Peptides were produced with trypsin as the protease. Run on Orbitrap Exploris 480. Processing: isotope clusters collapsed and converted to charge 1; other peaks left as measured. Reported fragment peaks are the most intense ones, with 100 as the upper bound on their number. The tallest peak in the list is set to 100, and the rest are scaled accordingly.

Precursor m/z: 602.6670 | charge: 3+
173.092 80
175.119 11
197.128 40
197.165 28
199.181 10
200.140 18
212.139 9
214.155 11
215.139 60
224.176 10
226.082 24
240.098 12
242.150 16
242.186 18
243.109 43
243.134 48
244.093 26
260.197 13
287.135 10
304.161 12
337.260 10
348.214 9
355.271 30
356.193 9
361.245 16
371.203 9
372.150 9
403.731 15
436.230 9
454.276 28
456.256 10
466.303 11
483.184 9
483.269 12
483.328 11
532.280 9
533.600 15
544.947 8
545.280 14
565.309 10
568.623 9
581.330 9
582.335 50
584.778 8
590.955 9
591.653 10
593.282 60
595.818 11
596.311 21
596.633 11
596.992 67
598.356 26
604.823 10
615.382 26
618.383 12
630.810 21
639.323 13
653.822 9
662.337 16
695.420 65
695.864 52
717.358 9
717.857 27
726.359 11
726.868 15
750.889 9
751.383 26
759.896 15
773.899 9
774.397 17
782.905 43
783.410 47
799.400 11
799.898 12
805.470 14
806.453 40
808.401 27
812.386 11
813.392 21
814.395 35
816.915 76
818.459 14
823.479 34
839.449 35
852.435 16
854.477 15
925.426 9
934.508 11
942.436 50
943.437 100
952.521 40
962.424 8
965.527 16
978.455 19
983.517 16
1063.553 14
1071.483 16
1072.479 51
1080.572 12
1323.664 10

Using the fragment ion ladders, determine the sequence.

With m/z 602.6670 and charge 3+, the precursor has a neutral mass of 1804.979 Da.

y series, reading in from the C-terminus, initial value water plus a proton (19.018):
y2 260.197: +241.179 = a gap that may be K + L/I (this step gives no order)
y3 454.276: +194.079 = H(+57.02)
y4 582.335: +128.059 = Q
y5 695.420: +113.085 = L/I
y6 823.479: +128.059 = Q
y7 952.521: +129.042 = E
y8 1080.572: +128.051 = Q
y10 1323.664: +243.092 = a gap that may be D + Q, or E + N, or G + W (this step gives no order)
Step from the final y ion to the whole peptide (MH+): 482.32 = residues not identified by this step

b series, N-terminal residue first, counted from a proton (1.007):
b2 242.186: +241.179 = a gap that may be K + L/I (this step gives no order)
b3 355.271: +113.085 = L/I
b4 483.328: +128.057 = Q
b5 598.356: +115.028 = D
b7 854.477: +256.121 = perhaps Q + Q
b8 983.517: +129.040 = E

Between the cleavages of b 598.356 and y 1080.572, by the precursor mass: 128.07 = Q

From these steps alone: <gap 241.179>LQDQQEQLQH(+57.02)<gap 241.179>. Mass does not tell L from I, so L stands for either.

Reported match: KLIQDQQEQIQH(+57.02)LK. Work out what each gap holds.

The gap of 241.179 is KL, calculated 241.179.
The gap of 241.179 is LK, calculated 241.179.
Its calculated mass is 1804.980 Da, and the precursor gives 1804.979.

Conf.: very likely, 90%
Fragment annotation: 224.176: b2-H2O+, 242.186: b2+, 260.197: y2+, 337.260: b3-H2O+, 348.214: y5++, 355.271: b3+, 372.150: int(QDQ), 403.731: y6-NH3++, 436.230: int(IQH(+57.02)), 454.276: y3+, 466.303: b4-NH3+, 483.328: b4+, 532.280: y8-NH3++, 565.309: y4-NH3+, 581.330: b5-NH3+, 582.335: y4+, 595.818: y9-H2O++, 596.311: y9-NH3++, 596.992: p-NH3+++, 598.356: b5+, 604.823: y9++, 653.822: y10-NH3++, 662.337: y10++, 695.420: y5+, 717.358: y11-H2O++, 717.857: y11-NH3++, 726.359: y11++, 726.868: y11++ 13C, 773.899: b12++, 774.397: y12-NH3++, 782.905: y12++, 783.410: y12++ 13C, 806.453: y6-NH3+, 823.479: y6+, 839.449: y13++, 854.477: b7+, 934.508: y7-H2O+, 952.521: y7+, 983.517: b8+, 1063.553: y8-NH3+, 1080.572: y8+, 1323.664: y10+